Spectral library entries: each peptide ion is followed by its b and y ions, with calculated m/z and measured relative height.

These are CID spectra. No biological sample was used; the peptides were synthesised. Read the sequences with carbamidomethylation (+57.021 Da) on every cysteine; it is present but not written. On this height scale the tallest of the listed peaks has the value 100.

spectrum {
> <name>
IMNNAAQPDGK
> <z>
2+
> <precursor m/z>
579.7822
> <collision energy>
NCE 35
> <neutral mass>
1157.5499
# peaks
204.13	8.7 "y2"
245.13	7.8 "b2"
308.16	0.2 "y6++"
319.16	1.2 "y3"
359.17	3.4 "b3"
416.21	100.0 "y4"
457.72	9.2 "y9++"
473.22	5.6 "b4"
544.25	32.7 "b5"
544.27	32.7 "y5"
615.29	49.2 "b6"
615.31	49.2 "y6"
686.35	13.9 "y7"
743.35	36.3 "b7"
800.39	11.7 "y8"
840.40	0.5 "b8"
914.43	40.8 "y9"
955.43	6.5 "b9"
1012.45	5.5 "b10"
1045.47	2.9 "y10"
}

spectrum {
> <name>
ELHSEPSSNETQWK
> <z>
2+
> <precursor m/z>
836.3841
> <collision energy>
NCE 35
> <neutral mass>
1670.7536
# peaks
243.13	0.1 "b2"
333.19	4.4 "y2"
380.19	9.2 "b3"
434.20	0.2 "b8++"
461.25	1.4 "y3"
467.22	3.9 "b4"
491.22	0.1 "b9++"
538.75	0.5 "y9++"
555.74	0.2 "b10++"
562.30	6.4 "y4"
596.27	26.1 "b5"
603.28	0.4 "y10++"
606.26	0.3 "b11++"
646.79	0.2 "y11++"
670.29	0.9 "b12++"
691.34	2.2 "y5"
693.32	1.1 "b6"
715.32	62.1 "y12++"
763.33	5.0 "b13++"
780.35	1.1 "b7"
805.38	3.8 "y6"
867.38	0.7 "b8"
892.42	2.9 "y7"
979.45	2.0 "y8"
981.43	1.2 "b9"
1076.50	100.0 "y9"
1110.47	3.4 "b10"
1205.54	11.4 "y10"
1211.52	1.4 "b11"
1292.58	21.1 "y11"
1339.58	4.4 "b12"
1429.63	0.6 "y12"
1525.66	1.8 "b13"
}

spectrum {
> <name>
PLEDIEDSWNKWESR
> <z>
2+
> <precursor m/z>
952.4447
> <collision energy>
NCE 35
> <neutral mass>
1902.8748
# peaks
340.19	11.4 "b3"
391.19	9.1 "y3"
455.21	38.4 "b4"
503.25	0.2 "y7++"
546.76	2.9 "y8++"
568.30	12.1 "b5"
577.27	36.6 "y4"
604.28	2.4 "y9++"
664.31	0.3 "b11++"
697.34	11.7 "b6"
705.37	16.4 "y5"
725.34	12.7 "y11++"
757.35	0.3 "b12++"
782.85	21.4 "y12++"
812.37	40.8 "b7"
819.41	28.4 "y6"
821.87	1.5 "b13++"
847.38	36.9 "y13++"
865.39	1.3 "b14++"
899.40	5.2 "b8"
903.92	19.1 "y14++"
1005.49	23.4 "y7"
1085.48	3.4 "b9"
1092.52	100.0 "y8"
1199.52	5.1 "b10"
1207.55	54.1 "y9"
1327.62	11.2 "b11"
1336.59	55.9 "y10"
1449.68	27.0 "y11"
1513.70	7.1 "b12"
1564.70	11.5 "y12"
1642.74	19.8 "b13"
1693.75	5.6 "y13"
1729.77	2.2 "b14"
1806.83	0.8 "y14"
}

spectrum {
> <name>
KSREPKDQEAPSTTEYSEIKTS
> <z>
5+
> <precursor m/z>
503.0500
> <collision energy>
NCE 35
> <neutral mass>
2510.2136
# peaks
168.10	0.2 "y3++"
186.62	0.3 "b3++"
200.12	0.6 "b5+++"
207.10	6.9 "y2"
216.13	0.4 "b2"
224.64	0.8 "y4++"
251.14	2.0 "b4++"
281.16	0.9 "b7+++"
289.16	1.8 "y5++"
323.84	3.6 "b8+++"
332.68	15.1 "y6++"
335.19	9.9 "y3"
372.24	0.5 "b3"
390.54	44.7 "b10+++"
414.21	43.2 "y7++"
421.23	1.9 "b7++"
422.89	4.5 "b11+++"
448.28	35.1 "y4"
451.90	5.7 "b12+++"
478.73	5.0 "y8++"
485.26	100.0 "b8++"
519.26	6.3 "b14+++"
529.26	1.3 "y9++"
562.28	78.6 "b15+++"
577.32	95.9 "y5"
579.78	3.6 "y10++"
585.30	17.7 "b10++"
598.33	4.1 "b5"
616.63	61.5 "b16+++"
623.30	4.4 "y11++"
633.83	3.6 "b11++"
638.64	1.8 "y17+++"
645.64	13.8 "b17+++"
664.35	40.9 "y6"
670.99	0.8 "y18+++"
671.82	7.6 "y12++"
677.34	3.7 "b12++"
688.66	29.9 "b18+++"
707.34	0.3 "y13++"
726.35	37.5 "b19+++"
726.43	37.5 "b6"
727.87	9.5 "b13++"
766.04	0.5 "y20+++"
769.05	9.3 "b20+++"
771.86	0.5 "y14++"
778.39	2.5 "b14++"
795.05	0.3 "y21+++"
802.73	0.1 "b21+++"
827.41	9.4 "y7"
835.89	0.2 "y15++"
842.91	13.8 "b15++"
893.40	0.2 "y16++"
924.44	0.2 "b16++"
956.46	0.7 "y8"
957.45	0.4 "y17++"
969.51	0.1 "b8"
1005.98	0.1 "y18++"
1032.48	1.0 "b18++"
1070.50	0.1 "y19++"
1089.02	0.1 "b19++"
1098.55	0.1 "b9"
1158.55	0.1 "y10"
}

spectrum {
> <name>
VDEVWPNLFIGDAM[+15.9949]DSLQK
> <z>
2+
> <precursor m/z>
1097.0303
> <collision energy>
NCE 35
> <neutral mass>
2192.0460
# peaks
344.15	5.2 "b3"
388.26	1.0 "y3"
443.21	5.2 "b4"
475.29	5.5 "y4"
490.72	0.7 "y9++"
547.26	0.4 "y10++"
590.31	3.5 "y5"
629.29	19.0 "b5"
677.34	0.4 "y12++"
726.35	2.8 "b6"
734.36	0.6 "y13++"
737.35	2.9 "y6"
782.89	15.5 "y14++"
808.39	8.3 "y7"
840.39	1.4 "b7"
875.93	66.2 "y15++"
923.41	8.1 "y8"
925.46	6.0 "y16++"
953.47	12.7 "b8"
980.44	43.0 "y9"
989.98	2.6 "y17++"
1047.50	2.3 "y18++"
1100.54	0.6 "b9"
1213.63	15.9 "b10"
1240.59	29.3 "y11"
1270.65	3.8 "b11"
1353.67	5.0 "y12"
1385.67	2.7 "b12"
1456.71	1.6 "b13"
1467.71	4.1 "y13"
1564.77	100.0 "y14"
1603.75	1.7 "b14"
1718.77	1.4 "b15"
1750.85	7.8 "y15"
1805.81	0.5 "b16"
1849.92	0.1 "y16"
1918.89	1.9 "b17"
}

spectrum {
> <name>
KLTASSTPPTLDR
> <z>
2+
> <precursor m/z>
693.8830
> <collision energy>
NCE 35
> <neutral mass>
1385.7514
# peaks
242.19	11.5 "b2"
290.15	4.4 "y2"
343.23	8.8 "b3"
345.20	0.9 "b7++"
349.70	3.2 "y6++"
400.22	1.7 "y7++"
403.23	3.9 "y3"
414.27	14.9 "b4"
442.25	2.4 "b9++"
487.25	2.9 "y9++"
501.30	15.4 "b5"
504.28	5.3 "y4"
549.31	2.1 "b11++"
573.29	12.5 "y11++"
588.34	14.2 "b6"
601.33	19.9 "y5"
629.84	19.0 "y12++"
689.38	0.3 "b7"
698.38	53.8 "y6"
786.44	4.8 "b8"
799.43	56.1 "y7"
883.49	2.2 "b9"
886.46	69.0 "y8"
973.49	85.7 "y9"
984.54	2.8 "b10"
1044.53	47.7 "y10"
1097.62	3.3 "b11"
1145.58	100.0 "y11"
1212.65	23.5 "b12"
1258.66	30.1 "y12"
}